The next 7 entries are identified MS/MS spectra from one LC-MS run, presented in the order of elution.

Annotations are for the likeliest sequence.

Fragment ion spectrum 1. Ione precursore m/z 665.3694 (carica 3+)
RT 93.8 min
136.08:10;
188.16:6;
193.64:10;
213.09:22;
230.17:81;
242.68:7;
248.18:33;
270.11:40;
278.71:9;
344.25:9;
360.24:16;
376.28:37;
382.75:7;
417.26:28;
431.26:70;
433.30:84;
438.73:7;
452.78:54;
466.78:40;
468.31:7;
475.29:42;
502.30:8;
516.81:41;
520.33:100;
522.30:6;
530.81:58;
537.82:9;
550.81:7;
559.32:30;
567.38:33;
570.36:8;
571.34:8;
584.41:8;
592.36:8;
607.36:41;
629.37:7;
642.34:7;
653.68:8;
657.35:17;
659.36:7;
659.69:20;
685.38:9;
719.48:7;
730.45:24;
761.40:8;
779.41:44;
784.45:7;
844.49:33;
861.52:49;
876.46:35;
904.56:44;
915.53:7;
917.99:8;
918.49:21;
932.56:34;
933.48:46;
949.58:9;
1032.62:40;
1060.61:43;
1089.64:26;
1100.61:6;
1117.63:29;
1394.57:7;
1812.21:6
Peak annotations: 136.08 imm. Y, 193.64 b1^2, 213.09 int PN(deam), 230.17 whole tag, 270.11 int GPN(deam), 376.28 y1, 431.26 b5^2, 433.30 y2, 438.73 y7^2, 466.78 b6^2, 468.31 b2-NH3, 520.33 y3, 522.30 b7-NH3^2, 530.81 b7^2, 550.81 b8-NH3^2, 559.32 b8^2, 567.38 b3-NH3, 584.41 b3, 607.36 y4, 659.36 parent-NH3^3, 659.69 parent-NH3^3 iso1, 730.45 b4-NH3, 761.40 y6-H2O, 779.41 y6, 844.49 b5-NH3, 861.52 b5, 876.46 y7, 904.56 a6, 915.53 b6-NH3, 932.56 b6, 933.48 y8, 1032.62 a7, 1060.61 b7, 1089.64 a8, 1100.61 b8-NH3, 1117.63 b8
Best hit: (tmt)-RVVYNAQGPN(deam)GSSGK(tmt) with an M+1 precursor
Match confidence: 90%
PTMs: a TMT 6/10/11-plex tag on the N-terminus, deamidation on N10 and a TMT 6/10/11-plex tag on K15; Molecular formula: C80[13C]8H143N23[15N]2O27; Bond coverage: 11 of 14; Species: Homo sapiens

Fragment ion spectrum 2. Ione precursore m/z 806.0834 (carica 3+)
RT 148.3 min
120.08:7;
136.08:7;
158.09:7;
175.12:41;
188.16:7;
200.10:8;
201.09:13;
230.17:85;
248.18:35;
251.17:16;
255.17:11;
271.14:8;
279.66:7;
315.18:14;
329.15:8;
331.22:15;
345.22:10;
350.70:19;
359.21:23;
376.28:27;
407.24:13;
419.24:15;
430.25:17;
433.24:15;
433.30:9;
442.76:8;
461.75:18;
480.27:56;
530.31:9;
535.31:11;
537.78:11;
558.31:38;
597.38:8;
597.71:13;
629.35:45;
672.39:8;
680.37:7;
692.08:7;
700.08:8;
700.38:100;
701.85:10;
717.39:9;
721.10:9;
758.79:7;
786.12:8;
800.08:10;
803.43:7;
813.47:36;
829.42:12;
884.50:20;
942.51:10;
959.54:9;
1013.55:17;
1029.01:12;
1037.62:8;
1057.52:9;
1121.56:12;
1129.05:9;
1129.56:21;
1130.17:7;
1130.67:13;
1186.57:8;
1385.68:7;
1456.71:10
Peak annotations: 158.09 y1-NH3, 175.12 y1, 200.10 int AQ, 201.09 int AE, 230.17 whole tag, 251.17 y4^2, 271.14 int AQA, 329.15 int EAQ, 331.22 a1, 345.22 y3, 430.25 b2, 480.27 y8^2, 530.31 a3, 537.78 y9^2, 558.31 b3, 629.35 b4, 672.39 a5, 700.38 b5, 701.85 y12^2, 800.08 parent-NH3^3, 813.47 b6, 829.42 y7-NH3, 884.50 b7, 942.51 y8-NH3, 959.54 y8, 1013.55 b8, 1029.01 y19^2, 1057.52 y9-NH3, 1186.57 y10-NH3, 1385.68 y12-NH3, 1456.71 b12
Best hit: (tmt)-EAQAALAEAQEDLESERVAR with an M+1 precursor
Match confidence: 99%
PTMs: a TMT 6/10/11-plex tag on the N-terminus; Molecular formula: C97[13C]4H168N29[15N]O38; Bond coverage: 13 of 19; Species: Homo sapiens

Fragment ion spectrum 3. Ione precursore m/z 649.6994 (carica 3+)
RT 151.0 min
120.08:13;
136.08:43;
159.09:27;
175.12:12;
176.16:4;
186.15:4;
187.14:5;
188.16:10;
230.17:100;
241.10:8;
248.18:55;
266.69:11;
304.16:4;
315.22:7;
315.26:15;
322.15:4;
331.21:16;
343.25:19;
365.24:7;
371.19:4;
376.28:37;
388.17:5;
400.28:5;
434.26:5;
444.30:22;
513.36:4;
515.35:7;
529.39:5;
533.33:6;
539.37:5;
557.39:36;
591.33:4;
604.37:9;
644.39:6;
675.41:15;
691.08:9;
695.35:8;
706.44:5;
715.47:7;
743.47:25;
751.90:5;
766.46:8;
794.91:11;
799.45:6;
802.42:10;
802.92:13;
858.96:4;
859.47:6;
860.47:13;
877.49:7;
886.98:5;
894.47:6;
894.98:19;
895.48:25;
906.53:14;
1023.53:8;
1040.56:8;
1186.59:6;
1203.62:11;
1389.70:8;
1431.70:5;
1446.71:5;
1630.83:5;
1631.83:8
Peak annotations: 136.08 imm. Y, 159.09 imm. W, 230.17 whole tag, 266.69 y2^2, 315.26 a1, 331.21 y3^2, 343.25 b1, 376.28 y1, 444.30 b2, 515.35 y2-NH3, 529.39 a3, 539.37 b3-H2O, 557.39 b3, 644.39 y3-NH3, 695.35 y8^2, 715.47 a4, 743.47 b4, 751.90 y9^2, 802.42 y10^2, 802.92 y10^2 iso1, 860.47 y5-NH3, 877.49 y5, 906.53 b5, 1023.53 y6-NH3, 1040.56 y6, 1186.59 y7-NH3, 1203.62 y7, 1389.70 y8
Best hit: (tmt)-LTLWYYSEERK(tmt) with an M+1 precursor
Match confidence: 99%
PTMs: a TMT 6/10/11-plex tag on the N-terminus and a TMT 6/10/11-plex tag on K11; Molecular formula: C86[13C]8H142N18[15N]2O24; Bond coverage: 9 of 10; Species: Homo sapiens

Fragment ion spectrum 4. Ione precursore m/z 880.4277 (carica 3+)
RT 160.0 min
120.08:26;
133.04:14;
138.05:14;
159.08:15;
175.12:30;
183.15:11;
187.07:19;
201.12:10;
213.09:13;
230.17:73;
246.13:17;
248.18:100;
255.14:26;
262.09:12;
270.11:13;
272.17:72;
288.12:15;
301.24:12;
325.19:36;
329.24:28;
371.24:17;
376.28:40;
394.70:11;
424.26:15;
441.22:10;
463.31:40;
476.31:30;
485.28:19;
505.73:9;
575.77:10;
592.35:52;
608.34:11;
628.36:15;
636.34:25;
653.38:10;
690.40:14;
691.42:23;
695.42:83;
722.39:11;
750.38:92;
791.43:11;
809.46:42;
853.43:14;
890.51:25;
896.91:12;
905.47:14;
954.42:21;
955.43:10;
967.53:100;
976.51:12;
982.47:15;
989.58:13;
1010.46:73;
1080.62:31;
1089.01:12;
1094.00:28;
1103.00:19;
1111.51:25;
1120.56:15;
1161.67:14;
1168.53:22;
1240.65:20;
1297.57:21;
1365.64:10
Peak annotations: 120.08 imm. F, 133.04 imm. C(cam), 159.08 int TG, 175.12 y1, 187.07 int GE, 201.12 int IS, 230.17 whole tag, 255.14 y2-NH3, 262.09 int TC(cam), 270.11 int ETG-H2O, 272.17 y2, 288.12 int ETG, 301.24 a1, 325.19 int NPL, 329.24 b1, 371.24 y3, 424.26 int PLNV, 476.31 b2, 485.28 y4, 608.34 a3, 636.34 b3, 695.42 y6, 722.39 a4, 750.38 b4, 809.46 y7, 967.53 y9, 982.47 a6, 1010.46 b6, 1080.62 y10, 1111.51 b7, 1168.53 b8, 1240.65 y11, 1297.57 b9
Best hit: (tmt)-VFC(cam)NMETGETC(cam)ISANPLNVPR with an M+1 precursor
Match confidence: 99%
PTMs: a TMT 6/10/11-plex tag on the N-terminus, carbamidomethylation on C3 and carbamidomethylation on C11; Molecular formula: C108[13C]4H181N30[15N]O36S3; Bond coverage: 17 of 20; Species: Homo sapiens

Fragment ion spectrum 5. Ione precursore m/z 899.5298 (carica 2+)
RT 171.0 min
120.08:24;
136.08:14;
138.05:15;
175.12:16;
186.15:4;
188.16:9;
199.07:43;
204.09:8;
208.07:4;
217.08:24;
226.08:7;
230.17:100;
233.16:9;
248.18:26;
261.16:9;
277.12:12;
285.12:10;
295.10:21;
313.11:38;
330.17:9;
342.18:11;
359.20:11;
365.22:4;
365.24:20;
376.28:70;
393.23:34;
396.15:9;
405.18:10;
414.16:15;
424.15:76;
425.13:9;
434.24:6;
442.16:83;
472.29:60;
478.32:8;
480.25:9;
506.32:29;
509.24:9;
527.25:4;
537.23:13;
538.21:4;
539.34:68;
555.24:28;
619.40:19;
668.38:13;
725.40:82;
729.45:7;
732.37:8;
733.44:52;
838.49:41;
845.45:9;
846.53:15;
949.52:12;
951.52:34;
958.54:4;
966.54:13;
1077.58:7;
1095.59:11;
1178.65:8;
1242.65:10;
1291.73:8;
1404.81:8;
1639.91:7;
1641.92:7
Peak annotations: 136.08 imm. Y, 175.12 y1, 230.17 whole tag, 342.18 y3-NH3, 359.20 y3, 365.22 int IPGP, 365.24 a1, 393.23 b1, 472.29 y4, 478.32 a2, 480.25 int PGPID, 506.32 b2, 619.40 b3, 733.44 b4, 846.53 b5, 951.52 y9, 1178.65 y11, 1291.73 y12, 1404.81 y13
Best hit: (tmt)-YLLNIPGPIDIPSR with an M+1 precursor
Match confidence: 99%
PTMs: a TMT 6/10/11-plex tag on the N-terminus; Molecular formula: C81[13C]4H138N19[15N]O22; Bond coverage: 8 of 13; Species: Homo sapiens

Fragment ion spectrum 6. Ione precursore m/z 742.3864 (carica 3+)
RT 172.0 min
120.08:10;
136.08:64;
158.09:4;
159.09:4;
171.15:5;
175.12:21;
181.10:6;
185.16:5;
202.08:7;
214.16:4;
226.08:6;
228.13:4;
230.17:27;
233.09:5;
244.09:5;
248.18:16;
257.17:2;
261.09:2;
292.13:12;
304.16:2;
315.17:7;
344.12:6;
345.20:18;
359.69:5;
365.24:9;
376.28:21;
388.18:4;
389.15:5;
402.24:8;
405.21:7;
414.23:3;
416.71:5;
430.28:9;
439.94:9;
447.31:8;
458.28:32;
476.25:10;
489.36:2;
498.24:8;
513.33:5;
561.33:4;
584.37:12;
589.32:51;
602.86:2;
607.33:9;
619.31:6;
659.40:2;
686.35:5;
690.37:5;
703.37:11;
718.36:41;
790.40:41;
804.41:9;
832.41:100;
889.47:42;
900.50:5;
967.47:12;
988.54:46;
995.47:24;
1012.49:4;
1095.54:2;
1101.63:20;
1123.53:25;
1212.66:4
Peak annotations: 136.08 imm. Y, 158.09 y1-NH3, 175.12 y1, 202.08 int SN, 226.08 int EN-H2O, 228.13 int NL, 230.17 whole tag, 244.09 int EN, 292.13 int YQ, 304.16 y2, 315.17 int SNL, 345.20 b1, 388.18 y3-NH3, 405.21 y3, 414.23 int VSNL, 430.28 a2, 458.28 b2, 476.25 y4, 561.33 a3, 589.32 b3, 686.35 y6-NH3, 690.37 a4, 703.37 y6, 718.36 b4, 790.40 y7, 804.41 a5, 832.41 b5, 889.47 y8, 967.47 a6, 988.54 y9, 995.47 b6, 1095.54 a7, 1101.63 y10, 1123.53 b7, 1212.66 y11-NH3
Best hit: (tmt)-DLMENYQIVVSNLATER with an M+1 precursor
Match confidence: 99%
PTMs: a TMT 6/10/11-plex tag on the N-terminus; Molecular formula: C93[13C]4H159N24[15N]O32S; Bond coverage: 15 of 16; Species: Homo sapiens

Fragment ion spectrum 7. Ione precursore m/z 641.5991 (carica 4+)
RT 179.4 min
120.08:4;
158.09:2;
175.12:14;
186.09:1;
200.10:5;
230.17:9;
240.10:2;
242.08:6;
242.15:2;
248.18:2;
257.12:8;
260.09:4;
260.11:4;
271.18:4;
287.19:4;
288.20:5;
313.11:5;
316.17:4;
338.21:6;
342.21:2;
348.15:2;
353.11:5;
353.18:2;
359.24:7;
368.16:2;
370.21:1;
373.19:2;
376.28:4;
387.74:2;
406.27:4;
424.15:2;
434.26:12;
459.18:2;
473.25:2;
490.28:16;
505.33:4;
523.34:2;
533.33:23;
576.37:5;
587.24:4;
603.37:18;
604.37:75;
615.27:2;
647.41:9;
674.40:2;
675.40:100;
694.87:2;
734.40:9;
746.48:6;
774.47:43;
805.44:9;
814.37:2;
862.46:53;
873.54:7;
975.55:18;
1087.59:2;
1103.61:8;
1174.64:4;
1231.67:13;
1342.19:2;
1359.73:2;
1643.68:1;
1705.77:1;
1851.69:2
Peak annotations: 120.08 imm. F, 158.09 y1-NH3, 175.12 y1, 186.09 int QG, 200.10 int AQ, 230.17 whole tag, 242.08 int N(deam)GS-H2O, 242.15 int QI, 257.12 int AQG, 260.09 int N(deam)GS, 260.11 int GAM, 271.18 y2-NH3, 287.19 b1, 288.20 y2, 316.17 int AML, 342.21 y3-NH3, 359.24 y3, 370.21 int GAQI, 373.19 int IGAM, 406.27 a2, 434.26 b2, 473.25 y4-NH3, 490.28 y4, 505.33 a3, 533.33 b3, 576.37 a4, 603.37 y5, 604.37 b4, 647.41 a5, 675.40 b5, 734.40 y6, 746.48 a6, 774.47 b6, 805.44 y7, 862.46 y8, 873.54 b7, 975.55 y9, 1103.61 y10, 1174.64 y11, 1231.67 y12, 1359.73 y13
Best hit: (tmt)-GFVAAVVN(deam)GSAQGAQIGAMLMAIR with an M+1 precursor
Match confidence: 90%
PTMs: a TMT 6/10/11-plex tag on the N-terminus and deamidation on N8; Molecular formula: C109[13C]4H189N30[15N]O32S2; Bond coverage: 20 of 23; Species: Homo sapiens

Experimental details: Material from Homo sapiens was analysed. Cryo-pulverized tissue lysed in 8 M urea, reduced, alkylated, LysC/trypsin digested, TMT 10-plex labelled, high-pH reversed-phase fractionated (24 fractions), nanoLC C18 50 cm, 180 min gradient, Q Exactive DDA HCD. Recorded for this sample: material: lung tissue; clinical group: never-smoker lung adenocarcinoma without EGFR or ALK alteration; extract: tryptic peptides, high-pH reversed-phase fraction, global proteome; fraction: 23. Digestion: trypsin. Fragmentation: HCD; instrument: Q Exactive.